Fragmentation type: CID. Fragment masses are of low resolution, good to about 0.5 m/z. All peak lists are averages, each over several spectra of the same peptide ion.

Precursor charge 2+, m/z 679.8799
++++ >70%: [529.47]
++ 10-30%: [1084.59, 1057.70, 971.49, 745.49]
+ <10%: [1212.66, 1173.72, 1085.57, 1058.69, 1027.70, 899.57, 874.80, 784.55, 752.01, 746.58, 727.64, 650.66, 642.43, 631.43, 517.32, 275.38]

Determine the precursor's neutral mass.
1357.745 Da, obtained as 2 × (m/z − 1.00728).

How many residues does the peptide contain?
The peptide is 12 residues long.

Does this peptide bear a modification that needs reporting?
No, there is none to report.

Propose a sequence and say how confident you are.
SVDPSKVEEIKK (0.99)

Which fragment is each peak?
| m/z | ion |
|---|---|
| 275.38 | y2 |
| 517.32 | y4 |
| 529.47 | y9++ |
| 745.49 | y6 |
| 746.58 | y6 13C |
| 971.49 | b9 |
| 1057.70 | y9 |
| 1058.69 | y9 13C |
| 1084.59 | b10 |
| 1085.57 | b10 13C |
| 1212.66 | b11 |

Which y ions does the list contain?
y2, y4, y6 and y9.

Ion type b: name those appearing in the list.
b9, b10 and b11.

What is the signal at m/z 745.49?
The peak at m/z 745.49 is the ion y6, which here means the last 6 residues (VEEIKK), charge 1+.

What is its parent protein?
Pyridoxal 5'-phosphate synthase subunit Pdx1 (pdx1, C6KT50), residues 63 to 74.